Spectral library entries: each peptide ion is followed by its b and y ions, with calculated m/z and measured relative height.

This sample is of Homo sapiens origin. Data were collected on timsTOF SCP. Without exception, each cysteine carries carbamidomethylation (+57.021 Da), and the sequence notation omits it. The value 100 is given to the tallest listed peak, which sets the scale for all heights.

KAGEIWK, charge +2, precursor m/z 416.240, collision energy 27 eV
{333.192, 39} [y2];
{386.203, 72} [b4];
{446.276, 52} [y3];
{499.287, 41} [b5];
{575.319, 34} [y4];
{632.340, 83} [y5];
{685.367, 48} [b6];
{703.377, 100} [y6]

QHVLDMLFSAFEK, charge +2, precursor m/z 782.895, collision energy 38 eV
{266.125, 93} [b2];
{365.193, 94} [b3];
{423.224, 53} [y3];
{478.277, 42} [b4];
{494.261, 92} [y4];
{581.293, 100} [y5];
{724.345, 43} [b6];
{728.361, 21} [y6];
{837.429, 30} [b7];
{841.445, 41} [y7];
{972.486, 86} [y8];
{1087.513, 52} [y9];
{1200.597, 48} [y10];
{1299.665, 48} [y11]

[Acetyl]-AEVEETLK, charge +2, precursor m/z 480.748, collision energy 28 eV
{243.098, 77} [b2];
{260.197, 100} [y2];
{342.166, 89} [b3];
{361.245, 55} [y3];
{490.287, 62} [y4];
{600.251, 85} [b5];
{619.330, 83} [y5];
{718.398, 79} [y6];
{847.441, 41} [y7]

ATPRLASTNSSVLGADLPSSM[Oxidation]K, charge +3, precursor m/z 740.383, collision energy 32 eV
{294.148, 51} [y2];
{500.265, 62} [b10^2];
{517.763, 57} [y10^2];
{543.781, 100} [b11^2];
{565.265, 42} [y5];
{567.297, 98} [y11^2];
{593.315, 72} [b12^2];
{610.367, 53} [b6];
{678.349, 24} [y6];
{793.376, 52} [y7];
{827.942, 65} [b17^2];
{864.413, 10} [y8];
{921.435, 33} [y9];
{1034.519, 33} [y10];
{1086.554, 36} [b11];
{1185.622, 28} [b12]

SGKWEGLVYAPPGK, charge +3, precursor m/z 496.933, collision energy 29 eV
{301.187, 28} [y3];
{366.208, 38} [y7^2];
{379.695, 61} [b7^2];
{398.240, 100} [y4];
{451.261, 57} [y9^2];
{459.235, 48} [b4];
{469.277, 82} [y5];
{588.278, 26} [b5];
{632.340, 59} [y6];
{643.332, 20} [b12^2];
{645.299, 34} [b6];
{701.380, 30} [y13^2];
{731.409, 30} [y7];
{758.383, 53} [b7];
{857.452, 15} [b8]

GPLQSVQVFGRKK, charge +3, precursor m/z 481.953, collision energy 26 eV
{318.203, 56} [y5^2];
{396.224, 52} [b4];
{431.767, 83} [y7^2];
{481.301, 38} [y8^2];
{483.256, 26} [b5];
{488.330, 52} [y4];
{524.817, 69} [y9^2];
{588.846, 93} [y10^2];
{635.399, 50} [y5];
{645.388, 100} [y11^2];
{710.383, 81} [b7];
{734.467, 47} [y6];
{809.452, 51} [b8];
{862.526, 54} [y7]

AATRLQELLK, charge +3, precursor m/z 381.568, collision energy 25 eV
{321.190, 73} [b6^2];
{373.281, 70} [y3];
{450.287, 58} [y7^2];
{500.811, 100} [y8^2];
{502.324, 75} [y4];
{536.330, 40} [y9^2];
{630.382, 51} [y5];
{770.416, 34} [b7]